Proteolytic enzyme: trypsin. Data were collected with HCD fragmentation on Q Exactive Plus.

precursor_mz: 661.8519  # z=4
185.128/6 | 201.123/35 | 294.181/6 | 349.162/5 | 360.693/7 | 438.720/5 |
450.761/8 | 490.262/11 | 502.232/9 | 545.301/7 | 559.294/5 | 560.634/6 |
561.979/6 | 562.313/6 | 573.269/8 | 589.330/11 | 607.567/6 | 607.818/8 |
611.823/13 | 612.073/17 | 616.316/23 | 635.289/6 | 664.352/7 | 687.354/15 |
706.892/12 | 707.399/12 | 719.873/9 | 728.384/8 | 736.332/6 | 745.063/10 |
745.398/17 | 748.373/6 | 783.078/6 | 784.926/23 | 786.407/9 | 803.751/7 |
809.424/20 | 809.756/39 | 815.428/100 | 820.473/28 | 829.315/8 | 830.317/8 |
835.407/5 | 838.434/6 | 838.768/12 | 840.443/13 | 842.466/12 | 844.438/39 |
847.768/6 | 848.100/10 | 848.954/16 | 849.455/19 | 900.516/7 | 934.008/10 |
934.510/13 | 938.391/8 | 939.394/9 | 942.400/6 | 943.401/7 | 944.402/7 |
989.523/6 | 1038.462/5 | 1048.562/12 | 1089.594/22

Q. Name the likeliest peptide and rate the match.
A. LSPNHTQGLQLQTHPNVDKELFK, probability 0.99

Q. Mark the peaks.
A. 201.12 [b2] | 294.18 [y2] | 349.16 [int(PNH)] | 545.30 [y9²⁺] | 611.82 [y21⁴⁺] | 612.07 [y21⁴⁺ isotope] | 635.29 [int(PNHTQG)] | 664.35 [y11²⁺] | 719.87 [y12-NH3²⁺] | 728.38 [y12²⁺] | 745.06 [y19³⁺] | 745.40 [y19³⁺ isotope] | 783.08 [y20³⁺] | 784.93 [y13²⁺] | 815.43 [y21³⁺] | 835.41 [b8] | 840.44 [y14-NH3²⁺] | 844.44 [y22³⁺] | 848.95 [y14²⁺] | 849.46 [y14²⁺ isotope] | 934.01 [y16²⁺] | 934.51 [y16²⁺ isotope] | 989.52 [y17-NH3²⁺] | 1048.56 [y18²⁺] | 1089.59 [y9]